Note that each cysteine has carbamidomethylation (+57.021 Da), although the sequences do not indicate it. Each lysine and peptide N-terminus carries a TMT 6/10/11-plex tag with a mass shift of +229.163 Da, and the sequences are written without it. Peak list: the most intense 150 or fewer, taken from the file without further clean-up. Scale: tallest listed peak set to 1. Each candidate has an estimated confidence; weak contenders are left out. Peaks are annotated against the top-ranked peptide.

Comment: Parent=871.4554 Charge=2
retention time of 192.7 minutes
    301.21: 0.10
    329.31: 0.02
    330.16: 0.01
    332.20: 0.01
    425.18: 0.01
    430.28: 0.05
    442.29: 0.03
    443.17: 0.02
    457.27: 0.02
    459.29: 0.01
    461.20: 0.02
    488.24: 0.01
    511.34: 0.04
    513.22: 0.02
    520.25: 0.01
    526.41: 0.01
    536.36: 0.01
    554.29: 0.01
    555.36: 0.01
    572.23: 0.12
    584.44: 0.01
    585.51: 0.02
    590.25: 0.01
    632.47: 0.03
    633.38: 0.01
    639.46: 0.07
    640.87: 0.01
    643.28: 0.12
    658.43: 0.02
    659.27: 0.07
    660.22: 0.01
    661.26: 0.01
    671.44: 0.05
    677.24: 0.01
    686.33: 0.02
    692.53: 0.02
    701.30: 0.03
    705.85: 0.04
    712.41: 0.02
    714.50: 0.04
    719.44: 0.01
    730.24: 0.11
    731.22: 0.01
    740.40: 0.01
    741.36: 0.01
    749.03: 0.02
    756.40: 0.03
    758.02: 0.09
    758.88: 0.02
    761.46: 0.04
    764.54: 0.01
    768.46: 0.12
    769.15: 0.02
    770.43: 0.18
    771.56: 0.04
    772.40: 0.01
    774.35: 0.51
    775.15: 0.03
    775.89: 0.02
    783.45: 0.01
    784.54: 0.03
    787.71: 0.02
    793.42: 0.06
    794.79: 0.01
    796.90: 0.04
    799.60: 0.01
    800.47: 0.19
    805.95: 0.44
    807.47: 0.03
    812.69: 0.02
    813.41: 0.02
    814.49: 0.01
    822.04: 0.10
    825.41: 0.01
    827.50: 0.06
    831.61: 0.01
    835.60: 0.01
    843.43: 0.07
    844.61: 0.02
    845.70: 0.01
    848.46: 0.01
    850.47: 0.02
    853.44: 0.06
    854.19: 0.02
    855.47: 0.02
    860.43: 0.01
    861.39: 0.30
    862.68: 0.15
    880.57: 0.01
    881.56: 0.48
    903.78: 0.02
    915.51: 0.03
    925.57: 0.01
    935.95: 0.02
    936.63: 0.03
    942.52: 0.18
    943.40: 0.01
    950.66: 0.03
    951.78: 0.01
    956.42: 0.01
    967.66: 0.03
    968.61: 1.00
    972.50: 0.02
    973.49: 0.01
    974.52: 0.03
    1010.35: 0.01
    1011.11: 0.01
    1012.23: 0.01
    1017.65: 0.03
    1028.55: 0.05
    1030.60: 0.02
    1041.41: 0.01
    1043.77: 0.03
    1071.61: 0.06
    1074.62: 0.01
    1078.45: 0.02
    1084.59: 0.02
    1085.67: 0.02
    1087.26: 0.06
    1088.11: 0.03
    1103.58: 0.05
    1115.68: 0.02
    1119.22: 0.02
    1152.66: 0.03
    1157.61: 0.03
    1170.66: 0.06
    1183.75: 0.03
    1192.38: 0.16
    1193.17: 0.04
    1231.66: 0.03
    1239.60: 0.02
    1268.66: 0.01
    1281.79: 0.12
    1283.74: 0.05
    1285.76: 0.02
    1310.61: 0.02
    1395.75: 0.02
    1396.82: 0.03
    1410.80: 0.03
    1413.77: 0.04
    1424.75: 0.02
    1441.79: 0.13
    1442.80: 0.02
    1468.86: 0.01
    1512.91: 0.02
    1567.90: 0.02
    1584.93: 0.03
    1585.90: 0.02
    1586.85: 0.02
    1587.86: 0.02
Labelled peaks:
ion	m/z
b7	968.61
y7	774.35
b6	881.56
y8	861.39
p-H2O 2+	862.68
y13	1441.79
b10	1281.79
y5-H2O	572.23
b5	768.46
b1	301.21
y8-H2O	843.43
b4	639.46
y6-H2O	659.27
y10	1103.58
b3	511.34
b11	1410.80
b9	1152.66
y9	974.52
y7-H2O	756.40
y11	1231.66
b7-H2O	950.66
y7 13C	775.15
y8-H2O 13C	844.61
y4	461.20
y13 13C	1442.80
y6-H2O 13C	660.22
b7-H2O 13C	951.78
Ranking: {"APLQELSPSEEEAL": "99%"}
Monoisotopic mass: 1740.8985 Da
Backbone bonds with an ion: 9 of 13
Source protein: 4-hydroxy-2-oxoglutarate aldolase, mitochondrial (Hoga1, A6JHA2)
Location: 298-311
Taxon: Rattus norvegicus
Cleavage: one end was not made by the enzyme

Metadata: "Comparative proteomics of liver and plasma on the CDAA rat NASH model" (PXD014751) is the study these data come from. Sample source (organism): Rattus norvegicus. Experimental condition: strain: Han Wistar (RjHan:WI); time: 12 weeks on diet; diet: CDAA and CSAA animals mixed in one TMT plex. The sample was digested using trypsin. Instrument = Orbitrap Fusion Lumos; fragmentation = CID. Low-resolution MS/MS; allow 0.5 m/z on fragment masses.